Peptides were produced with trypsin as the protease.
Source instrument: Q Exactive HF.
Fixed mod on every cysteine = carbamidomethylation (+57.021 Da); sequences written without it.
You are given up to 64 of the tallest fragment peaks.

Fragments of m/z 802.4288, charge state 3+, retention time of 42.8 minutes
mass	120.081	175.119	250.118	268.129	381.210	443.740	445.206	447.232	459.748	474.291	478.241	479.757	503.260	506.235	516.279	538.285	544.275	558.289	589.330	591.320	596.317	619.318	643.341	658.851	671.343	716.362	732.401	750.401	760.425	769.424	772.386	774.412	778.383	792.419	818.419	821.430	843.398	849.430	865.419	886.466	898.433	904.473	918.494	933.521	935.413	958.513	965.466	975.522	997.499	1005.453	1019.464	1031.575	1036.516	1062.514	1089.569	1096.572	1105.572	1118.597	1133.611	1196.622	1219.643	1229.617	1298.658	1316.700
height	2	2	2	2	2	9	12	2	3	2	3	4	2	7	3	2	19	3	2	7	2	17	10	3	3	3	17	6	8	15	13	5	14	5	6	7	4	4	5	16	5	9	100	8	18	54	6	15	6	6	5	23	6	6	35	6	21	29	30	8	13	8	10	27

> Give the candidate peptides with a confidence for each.
PEAHALLATANPTSLPAFEVVEK (high, 99%)

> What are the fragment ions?
immonium F (120.081); b9-18^2 (443.740); int(PAFE) (445.206); y8^2 (459.748); y4 (474.291); a5 (478.241); b5 (506.235); int(PAFEV) (544.275); a6 (591.320); b6 (619.318); int(PAFEVV) (643.341); y12^2 (658.851); b7 (732.401); y6 (750.401); y7 (821.430); b9-18 (886.466); b9 (904.473); y8 (918.494); b10 (975.522); y9 (1031.575); b11 (1089.569); y10 (1118.597); y11 (1219.643); y12 (1316.700)

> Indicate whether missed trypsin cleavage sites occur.
There are none.

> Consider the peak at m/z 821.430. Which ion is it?
m/z 821.430 is identified as y7, representing the last 7 residues (AFEVVEK), charge 1+.

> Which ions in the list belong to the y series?
y4, y6, y7, y8, y9, y10, y11 and y12.

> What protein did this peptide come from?
Uncharacterized protein (PPAR00522_LOCUS7130, A0A7S0UW77, Polytomella parva), residues 2 to 24.